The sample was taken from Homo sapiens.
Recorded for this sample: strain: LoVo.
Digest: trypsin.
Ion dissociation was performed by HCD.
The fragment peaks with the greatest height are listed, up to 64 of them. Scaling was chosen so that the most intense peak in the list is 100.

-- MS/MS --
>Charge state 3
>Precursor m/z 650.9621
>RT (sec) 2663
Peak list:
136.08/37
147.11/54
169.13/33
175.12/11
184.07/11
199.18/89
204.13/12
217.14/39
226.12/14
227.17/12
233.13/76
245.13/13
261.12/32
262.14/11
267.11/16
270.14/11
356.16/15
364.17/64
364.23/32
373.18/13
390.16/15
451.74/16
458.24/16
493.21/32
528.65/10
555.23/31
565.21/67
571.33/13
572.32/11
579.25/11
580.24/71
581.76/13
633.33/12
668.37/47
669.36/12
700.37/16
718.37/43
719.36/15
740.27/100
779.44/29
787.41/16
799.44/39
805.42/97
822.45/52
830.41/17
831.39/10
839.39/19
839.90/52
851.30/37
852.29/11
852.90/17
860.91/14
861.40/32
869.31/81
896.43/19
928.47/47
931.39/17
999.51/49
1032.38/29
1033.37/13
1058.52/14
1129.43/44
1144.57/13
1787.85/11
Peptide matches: {"RIHTGEKPYEC[Carbamidomethyl]SEC[Carbamidomethyl]GK": 0.90}
Chemical formula: C80H127N25O28S2
Intensity explained: 48%
Measured neutral mass: 1949.864 Da
Peak identities: 136.08 is imm(Y), 147.11 is y1, 204.13 is y2, 233.13 is int(PY-CO), 261.12 is int(PY), 364.17 is y3, 390.16 is int(PYE), 451.74 is b8-NH3++, 493.21 is y4, 565.21 is y9++, 580.24 is y5, 740.27 is y6, 805.42 is b7-NH3, 822.45 is b7, 851.30 is y7-H2O, 852.29 is y7-NH3, 869.31 is y7, 1032.38 is y8, 1129.43 is y9